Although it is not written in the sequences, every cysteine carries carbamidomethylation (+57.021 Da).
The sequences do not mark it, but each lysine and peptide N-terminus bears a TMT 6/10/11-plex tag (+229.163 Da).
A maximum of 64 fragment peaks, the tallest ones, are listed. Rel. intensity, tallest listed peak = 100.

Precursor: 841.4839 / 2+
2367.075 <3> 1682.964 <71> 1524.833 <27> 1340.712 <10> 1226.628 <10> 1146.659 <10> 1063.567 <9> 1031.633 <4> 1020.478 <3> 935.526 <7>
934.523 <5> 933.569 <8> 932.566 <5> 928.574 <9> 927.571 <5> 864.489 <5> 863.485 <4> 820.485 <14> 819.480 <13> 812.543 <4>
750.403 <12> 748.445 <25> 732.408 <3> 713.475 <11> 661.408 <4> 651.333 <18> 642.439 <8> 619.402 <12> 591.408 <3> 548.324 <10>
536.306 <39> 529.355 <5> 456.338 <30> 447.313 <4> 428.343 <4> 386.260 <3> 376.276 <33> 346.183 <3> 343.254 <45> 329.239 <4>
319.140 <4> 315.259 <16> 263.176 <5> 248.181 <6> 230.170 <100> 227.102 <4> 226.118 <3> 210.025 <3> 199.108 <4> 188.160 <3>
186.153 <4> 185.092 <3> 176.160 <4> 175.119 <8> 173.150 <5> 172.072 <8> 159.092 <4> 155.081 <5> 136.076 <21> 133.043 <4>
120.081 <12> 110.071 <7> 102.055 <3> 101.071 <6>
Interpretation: LLYEALVDCK
Match confidence: near certain
Theoretical neutral mass: 1680.9526 Da
Share of listed intensity explained: 57%
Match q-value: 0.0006
Source protein: Eukaryotic translation initiation factor 3 subunit M (EIF3M, Q7L2H7)
Protein positions: 167-176
Order not fixed by the main ion series: none
Assignments:
2367.075 <3> [?] 1682.964 <71> [?] 1524.833 <27> [?] 1340.712 <10> [?] 1226.628 <10> [y8+] 1146.659 <10> [b8+] 1063.567 <9> [y7+] 1031.633 <4> [b7+] 1020.478 <3> [?] 935.526 <7> [?]
934.523 <5> [y6+] 933.569 <8> [?] 932.566 <5> [b6+] 928.574 <9> [?] 927.571 <5> [?] 864.489 <5> [?] 863.485 <4> [y5+] 820.485 <14> [?] 819.480 <13> [b5+] 812.543 <4> [?]
750.403 <12> [y4+] 748.445 <25> [b4+] 732.408 <3> [?] 713.475 <11> [?] 661.408 <4> [?] 651.333 <18> [y3+] 642.439 <8> [?] 619.402 <12> [b3+] 591.408 <3> [a3+] 548.324 <10> [?]
536.306 <39> [y2+] 529.355 <5> [?] 456.338 <30> [b2+] 447.313 <4> [?] 428.343 <4> [a2+] 386.260 <3> [?] 376.276 <33> [y1+] 346.183 <3> [?] 343.254 <45> [b1+] 329.239 <4> [?]
319.140 <4> [?] 315.259 <16> [a1+] 263.176 <5> [?] 248.181 <6> [?] 230.170 <100> [tag ion] 227.102 <4> [?] 226.118 <3> [?] 210.025 <3> [?] 199.108 <4> [?] 188.160 <3> [?]
186.153 <4> [?] 185.092 <3> [?] 176.160 <4> [?] 175.119 <8> [?] 173.150 <5> [?] 172.072 <8> [?] 159.092 <4> [?] 155.081 <5> [?] 136.076 <21> [immonium Y] 133.043 <4> [immonium C(cam)]
120.081 <12> [?] 110.071 <7> [?] 102.055 <3> [immonium E] 101.071 <6> [?]

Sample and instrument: The origin of the sample is Homo sapiens. The sample: material: esophageal biopsy; multiplexed: Barrett's esophagus, paired adjacent normal and non-Barrett's control biopsies. Cleaved with trypsin. The instrument in this experiment was Q Exactive HF-X. The software merged each recognised isotope cluster into one peak at charge 1.